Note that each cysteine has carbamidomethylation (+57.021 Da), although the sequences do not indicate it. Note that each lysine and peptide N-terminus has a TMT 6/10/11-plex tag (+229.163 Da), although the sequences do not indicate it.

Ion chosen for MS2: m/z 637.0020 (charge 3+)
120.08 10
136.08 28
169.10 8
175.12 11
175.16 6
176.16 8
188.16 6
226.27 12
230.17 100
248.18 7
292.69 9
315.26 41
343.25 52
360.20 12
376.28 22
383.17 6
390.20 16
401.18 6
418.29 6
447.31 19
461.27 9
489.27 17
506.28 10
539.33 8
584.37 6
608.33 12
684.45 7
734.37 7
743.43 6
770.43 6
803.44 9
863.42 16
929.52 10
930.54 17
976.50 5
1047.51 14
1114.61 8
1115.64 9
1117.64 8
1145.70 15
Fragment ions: 376.28 -> y1 +K, 447.31 -> y2 +A, 584.37 -> y3 +H, 292.69 -> y3^2+, 770.43 -> y5 +GE, 506.28 -> b2 +FE, 734.37 -> b4 +PM, 863.42 -> b5 +E, 976.50 -> b6 +L, 120.08 -> immonium F, 136.08 -> immonium Y, 230.17 -> whole tag
Best match: FEPMELYGEHAK [0.99]
Mods: only the fixed ones; Error: -0.8 ppm; Cleavages seen: 8 of 11; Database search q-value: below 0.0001; Protein match: Zinc finger protein 865 (ZNF865, P0CJ78); Neutral mass: 1907.984 Da; Order not shown by the fragments: F1-E2, P3-M4, G8-E9

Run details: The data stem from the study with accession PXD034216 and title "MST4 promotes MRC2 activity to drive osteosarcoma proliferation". Species sampled: Homo sapiens. Recorded for this sample: strain: SaOS-2; material: osteosarcoma cells; tmt mix: MST4 overexpression and empty vector control, three replicates each. enzyme=trypsin. Data were collected with HCD fragmentation on Orbitrap Fusion.